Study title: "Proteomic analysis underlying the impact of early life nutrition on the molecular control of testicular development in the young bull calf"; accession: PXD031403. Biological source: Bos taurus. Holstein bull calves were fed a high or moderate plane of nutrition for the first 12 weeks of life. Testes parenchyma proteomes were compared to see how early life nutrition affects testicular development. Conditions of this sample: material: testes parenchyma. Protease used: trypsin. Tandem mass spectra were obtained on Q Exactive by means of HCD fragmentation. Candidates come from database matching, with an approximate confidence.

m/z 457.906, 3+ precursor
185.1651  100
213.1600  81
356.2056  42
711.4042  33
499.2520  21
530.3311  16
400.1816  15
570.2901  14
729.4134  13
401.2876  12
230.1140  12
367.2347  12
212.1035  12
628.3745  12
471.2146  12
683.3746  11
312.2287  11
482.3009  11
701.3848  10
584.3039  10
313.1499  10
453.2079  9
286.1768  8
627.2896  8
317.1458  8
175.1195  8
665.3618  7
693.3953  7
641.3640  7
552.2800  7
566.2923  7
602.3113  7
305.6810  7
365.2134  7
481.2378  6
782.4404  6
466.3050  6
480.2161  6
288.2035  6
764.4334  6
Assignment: GAHVDFSQELIR (prob. 0.90)
Monoisotopic mass: 1370.6943 Da
Explained intensity: 11%
Cleavages seen: 6 of 11
Taxon: Bos taurus
Precursor neutral mass: 1370.696 Da
Peak labels:
mz,ion
175.1195,y1
288.2035,y2
401.2876,y3
480.2161,b5
530.3311,y4
627.2896,b6
641.3640,y5-NH3